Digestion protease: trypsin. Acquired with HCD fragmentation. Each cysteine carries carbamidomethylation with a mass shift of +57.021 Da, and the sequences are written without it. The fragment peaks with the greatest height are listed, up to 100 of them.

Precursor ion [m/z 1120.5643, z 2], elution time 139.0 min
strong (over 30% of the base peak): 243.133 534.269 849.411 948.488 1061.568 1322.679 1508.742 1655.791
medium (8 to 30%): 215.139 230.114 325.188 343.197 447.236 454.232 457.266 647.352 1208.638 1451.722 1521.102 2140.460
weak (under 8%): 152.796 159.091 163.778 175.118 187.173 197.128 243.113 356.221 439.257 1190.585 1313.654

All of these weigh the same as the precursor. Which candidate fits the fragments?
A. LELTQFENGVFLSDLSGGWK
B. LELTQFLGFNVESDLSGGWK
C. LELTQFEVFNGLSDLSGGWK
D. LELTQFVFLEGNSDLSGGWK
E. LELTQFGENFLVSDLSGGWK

E. How many b and y ions match? 10 for A, 9 for B, 9 for C, 9 for D and 14 for E.

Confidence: high
Peak identities:
159.091: immonium W
215.139: a2
230.114: TQ internal
243.133: b2
325.188: LTQ-H2O internal
343.197: LTQ internal
356.221: b3
439.257: b4-H2O
447.236: y4
457.266: b4
534.269: y5
647.352: y6
849.411: y8
948.488: y9
1061.568: y10
1208.638: y11
1322.679: y12
1451.722: y13
1508.742: y14
1655.791: y15